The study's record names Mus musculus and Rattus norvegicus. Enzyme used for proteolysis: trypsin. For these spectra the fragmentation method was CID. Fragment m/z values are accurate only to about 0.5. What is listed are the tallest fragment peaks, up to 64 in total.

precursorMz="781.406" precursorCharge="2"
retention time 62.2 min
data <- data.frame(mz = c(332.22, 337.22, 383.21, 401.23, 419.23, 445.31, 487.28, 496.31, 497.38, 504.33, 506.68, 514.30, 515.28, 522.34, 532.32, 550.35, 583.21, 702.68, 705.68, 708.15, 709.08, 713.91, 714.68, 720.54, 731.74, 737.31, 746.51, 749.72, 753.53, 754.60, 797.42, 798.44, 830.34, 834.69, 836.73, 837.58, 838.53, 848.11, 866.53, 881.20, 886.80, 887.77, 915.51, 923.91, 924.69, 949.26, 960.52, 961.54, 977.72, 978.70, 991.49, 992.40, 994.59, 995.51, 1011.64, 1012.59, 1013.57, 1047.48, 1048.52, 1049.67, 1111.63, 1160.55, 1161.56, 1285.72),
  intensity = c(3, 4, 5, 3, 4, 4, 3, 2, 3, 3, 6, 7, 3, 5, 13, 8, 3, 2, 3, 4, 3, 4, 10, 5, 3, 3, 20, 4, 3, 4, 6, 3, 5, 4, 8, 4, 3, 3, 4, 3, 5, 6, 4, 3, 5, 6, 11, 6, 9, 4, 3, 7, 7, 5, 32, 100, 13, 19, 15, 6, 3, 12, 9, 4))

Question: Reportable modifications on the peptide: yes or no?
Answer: No, nothing to report.

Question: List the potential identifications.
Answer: YLSSVPSNFIGHLQ 99%

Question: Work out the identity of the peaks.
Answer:
y9 1012.59
b5-H2O 532.32
y9 isotope 1013.57
y6 714.68
b9-H2O 977.72
y9-H2O 994.59
a5 522.34
y8 915.51
b9-H2O isotope 978.70
y10 1111.63

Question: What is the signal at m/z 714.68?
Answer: The ion y6 gives the peak at m/z 714.68; it corresponds to the last 6 residues (FIGHLQ), charge 1+.